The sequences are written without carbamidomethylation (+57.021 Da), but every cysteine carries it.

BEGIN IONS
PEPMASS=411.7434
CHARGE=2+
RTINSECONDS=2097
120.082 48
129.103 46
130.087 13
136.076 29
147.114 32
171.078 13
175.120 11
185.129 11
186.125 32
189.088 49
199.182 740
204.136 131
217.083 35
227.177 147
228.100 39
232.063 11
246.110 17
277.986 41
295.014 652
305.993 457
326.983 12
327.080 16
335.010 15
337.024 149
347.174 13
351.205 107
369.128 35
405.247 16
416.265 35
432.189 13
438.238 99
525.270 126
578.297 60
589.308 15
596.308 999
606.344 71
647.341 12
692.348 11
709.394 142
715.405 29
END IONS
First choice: LIASSFGK, confident
Molecular formula: C38H63N9O11
Calculated mass: 821.4647 Da
Error: +9.2 ppm
Intensity explained: 62%
Backbone bonds with an ion: 7 of 7
Protein match: 4'-phosphopantetheine phosphatase (PANK4, Q9NVE7)
Position in protein: 271-278
Species: Homo sapiens
Neutral mass: 821.472 Da
Fragment assignments:
- y1, 147.114
- y2, 204.136
- y3, 351.205
- y4, 438.238
- y5, 525.270
- y6, 596.308
- y7, 709.394
- b2, 227.177
- y1-H2O, 129.103
- y1-NH3, 130.087
- y2-H2O, 186.125
- y6-H2O, 578.297
- a2, 199.182
- IA internal, 185.129
- ASS-H2O internal, 228.100
- ASS internal, 246.110
- imm F, 120.082

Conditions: Material from Homo sapiens was analysed. MS/MS fragmentation: HCD.